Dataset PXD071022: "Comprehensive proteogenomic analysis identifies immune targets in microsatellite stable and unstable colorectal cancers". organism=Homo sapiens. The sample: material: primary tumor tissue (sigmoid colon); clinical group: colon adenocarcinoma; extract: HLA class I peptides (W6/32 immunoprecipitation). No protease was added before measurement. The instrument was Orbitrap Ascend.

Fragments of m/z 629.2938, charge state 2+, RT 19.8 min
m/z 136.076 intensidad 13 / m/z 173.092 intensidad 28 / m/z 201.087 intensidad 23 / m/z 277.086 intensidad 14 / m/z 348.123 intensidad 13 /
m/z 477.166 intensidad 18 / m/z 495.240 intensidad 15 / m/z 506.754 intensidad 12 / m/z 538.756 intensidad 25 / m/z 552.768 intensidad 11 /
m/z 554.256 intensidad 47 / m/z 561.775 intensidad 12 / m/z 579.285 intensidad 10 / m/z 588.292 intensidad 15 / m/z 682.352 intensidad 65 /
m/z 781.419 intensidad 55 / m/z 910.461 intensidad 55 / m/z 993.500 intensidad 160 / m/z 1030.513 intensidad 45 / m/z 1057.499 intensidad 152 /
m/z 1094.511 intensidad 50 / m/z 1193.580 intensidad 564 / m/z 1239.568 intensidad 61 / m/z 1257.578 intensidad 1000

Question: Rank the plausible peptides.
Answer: AEM[+15.9949]EVKRESY - 99%

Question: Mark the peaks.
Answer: immonium Y = 136.076, a2 = 173.092, b2 = 201.087, b3 = 348.123, b4 = 477.166, b8(2+) = 495.240, b9(2+) = 538.756, y4 = 554.256, y5 = 682.352, y6 = 781.419, y7 = 910.461, y8-CH4SO = 993.500, y8 = 1057.499, prec = 1257.578